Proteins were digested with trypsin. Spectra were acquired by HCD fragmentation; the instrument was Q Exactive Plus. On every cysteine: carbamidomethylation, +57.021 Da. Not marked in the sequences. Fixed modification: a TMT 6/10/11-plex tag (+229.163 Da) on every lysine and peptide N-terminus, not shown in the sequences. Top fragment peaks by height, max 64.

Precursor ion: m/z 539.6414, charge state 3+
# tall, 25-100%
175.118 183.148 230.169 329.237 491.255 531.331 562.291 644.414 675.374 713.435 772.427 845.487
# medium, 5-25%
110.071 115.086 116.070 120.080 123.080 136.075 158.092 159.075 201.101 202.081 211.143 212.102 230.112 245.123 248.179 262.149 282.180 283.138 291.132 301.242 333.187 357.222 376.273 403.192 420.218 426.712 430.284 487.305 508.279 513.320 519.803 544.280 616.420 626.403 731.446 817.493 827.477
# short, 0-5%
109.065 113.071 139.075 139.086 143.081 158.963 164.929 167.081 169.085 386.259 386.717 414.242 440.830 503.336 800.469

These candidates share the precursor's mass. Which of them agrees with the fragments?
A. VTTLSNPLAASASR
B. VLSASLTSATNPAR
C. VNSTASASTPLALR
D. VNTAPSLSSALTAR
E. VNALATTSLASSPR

A, which is VTTLSNPLAASASR.

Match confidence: very high
Annotation:
115.086	internal AA-CO
143.081	internal AA
158.092	y1-NH3
159.075	internal AS
175.118	y1
183.148	internal PL-CO
202.081	internal SN
211.143	internal PL
212.102	internal NP
230.112	internal AAS
230.169	tag ion
245.123	y2-NH3
262.149	y2
282.180	internal PLA
301.242	a1
329.237	b1
333.187	y3
386.717	y8^2
403.192	y4-NH3
420.218	y4
430.284	b2
491.255	y5
503.336	a3
513.320	b3-H2O
531.331	b3
544.280	y6-H2O
562.291	y6
616.420	a4
626.403	b4-H2O
644.414	b4
675.374	y7
713.435	b5-H2O
731.446	b5
772.427	y8
817.493	a6
827.477	b6-H2O
845.487	b6